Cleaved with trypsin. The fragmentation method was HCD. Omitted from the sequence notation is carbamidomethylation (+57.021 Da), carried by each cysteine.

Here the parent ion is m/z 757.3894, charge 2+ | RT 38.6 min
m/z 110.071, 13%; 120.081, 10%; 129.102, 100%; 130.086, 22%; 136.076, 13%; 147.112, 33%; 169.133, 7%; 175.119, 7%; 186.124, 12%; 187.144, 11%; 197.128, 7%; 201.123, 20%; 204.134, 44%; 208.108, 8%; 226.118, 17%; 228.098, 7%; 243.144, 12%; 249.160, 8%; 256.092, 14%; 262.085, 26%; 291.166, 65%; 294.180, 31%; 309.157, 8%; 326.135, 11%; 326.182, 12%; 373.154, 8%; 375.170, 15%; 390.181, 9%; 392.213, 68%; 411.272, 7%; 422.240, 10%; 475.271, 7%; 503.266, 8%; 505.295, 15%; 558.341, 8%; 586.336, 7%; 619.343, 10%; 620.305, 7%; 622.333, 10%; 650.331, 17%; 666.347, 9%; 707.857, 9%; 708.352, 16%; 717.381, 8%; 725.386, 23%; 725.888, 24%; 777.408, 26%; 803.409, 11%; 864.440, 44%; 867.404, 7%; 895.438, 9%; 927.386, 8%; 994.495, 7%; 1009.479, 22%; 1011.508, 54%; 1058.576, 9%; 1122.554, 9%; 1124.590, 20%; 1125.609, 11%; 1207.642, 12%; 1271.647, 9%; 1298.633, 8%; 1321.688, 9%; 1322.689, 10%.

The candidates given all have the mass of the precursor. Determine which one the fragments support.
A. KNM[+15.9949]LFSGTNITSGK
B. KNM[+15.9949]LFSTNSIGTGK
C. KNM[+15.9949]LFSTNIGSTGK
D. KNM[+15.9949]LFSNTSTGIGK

A, that is, KNM[+15.9949]LFSGTNITSGK.

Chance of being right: 99%
Matched peaks: imm F = 120.081, y1-H2O = 129.102, y1-NH3 = 130.086, y1 = 147.112, y2-H2O = 186.124, y2 = 204.134, b2-NH3 = 226.118, b2 = 243.144, internal NM[+15.9949] = 262.085, y3 = 291.166, b3-CH4SO = 326.182, b3-NH3 = 373.154, internal NM[+15.9949]L = 375.170, b3 = 390.181, y4 = 392.213, a4 = 475.271, b4 = 503.266, y5 = 505.295, b5-CH4SO = 586.336, y6 = 619.343, a5 = 622.333, b5 = 650.331, parent-CH4SO²⁺ = 725.386, parent-CH4SO²⁺ isotope = 725.888, y8 = 777.408, y9 = 864.440, b8 = 895.438, b9 = 1009.479, y10 = 1011.508, b10 = 1122.554, y11 = 1124.590